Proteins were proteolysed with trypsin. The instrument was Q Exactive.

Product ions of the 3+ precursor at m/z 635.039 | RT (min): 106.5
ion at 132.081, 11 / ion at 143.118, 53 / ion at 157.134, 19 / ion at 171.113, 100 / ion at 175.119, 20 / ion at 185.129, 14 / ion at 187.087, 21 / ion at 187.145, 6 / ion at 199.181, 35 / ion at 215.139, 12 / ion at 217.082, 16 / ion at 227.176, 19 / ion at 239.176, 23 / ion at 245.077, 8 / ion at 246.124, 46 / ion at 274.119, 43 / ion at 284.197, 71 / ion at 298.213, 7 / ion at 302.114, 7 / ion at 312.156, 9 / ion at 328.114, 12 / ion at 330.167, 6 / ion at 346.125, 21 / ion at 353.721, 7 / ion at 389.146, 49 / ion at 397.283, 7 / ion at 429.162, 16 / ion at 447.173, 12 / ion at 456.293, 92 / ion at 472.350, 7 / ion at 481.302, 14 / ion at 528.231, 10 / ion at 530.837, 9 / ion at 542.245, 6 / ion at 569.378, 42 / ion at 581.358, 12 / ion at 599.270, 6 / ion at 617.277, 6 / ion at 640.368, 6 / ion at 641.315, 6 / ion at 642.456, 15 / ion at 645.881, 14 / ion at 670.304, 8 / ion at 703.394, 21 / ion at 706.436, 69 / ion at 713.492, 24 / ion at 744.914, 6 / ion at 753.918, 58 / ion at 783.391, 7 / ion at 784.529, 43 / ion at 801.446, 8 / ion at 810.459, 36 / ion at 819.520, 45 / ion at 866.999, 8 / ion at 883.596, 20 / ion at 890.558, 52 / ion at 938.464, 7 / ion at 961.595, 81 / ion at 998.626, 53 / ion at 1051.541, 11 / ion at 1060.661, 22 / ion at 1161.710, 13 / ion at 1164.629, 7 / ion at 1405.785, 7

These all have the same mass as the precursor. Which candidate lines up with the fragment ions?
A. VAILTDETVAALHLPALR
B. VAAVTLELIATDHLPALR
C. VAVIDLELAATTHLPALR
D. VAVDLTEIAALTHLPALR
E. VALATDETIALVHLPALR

A

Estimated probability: 0.99
Explained peaks: {"175.119": "y1", "456.293": "y4", "569.378": "y5", "706.436": "y6", "353.721": "y6²⁺", "819.520": "y7", "890.558": "y8", "961.595": "y9", "481.302": "y9²⁺", "1060.661": "y10", "530.837": "y10²⁺", "1161.710": "y11", "581.358": "y11²⁺", "645.881": "y12²⁺", "1405.785": "y13", "703.394": "y13²⁺", "753.918": "y14²⁺", "810.459": "y15²⁺", "866.999": "y16²⁺", "171.113": "b2", "284.197": "b3", "397.283": "b4", "744.914": "y14-H2O²⁺", "143.118": "a2", "157.134": "internal AI-CO", "185.129": "internal AI", "187.145": "internal LT-CO", "199.181": "internal IL-CO", "215.139": "internal LT", "217.082": "internal TD", "227.176": "internal IL", "245.077": "internal DE", "298.213": "internal AIL", "312.156": "internal LTD-H2O", "328.114": "internal TDE-H2O", "330.167": "internal LTD", "346.125": "internal TDE", "447.173": "internal TDET"}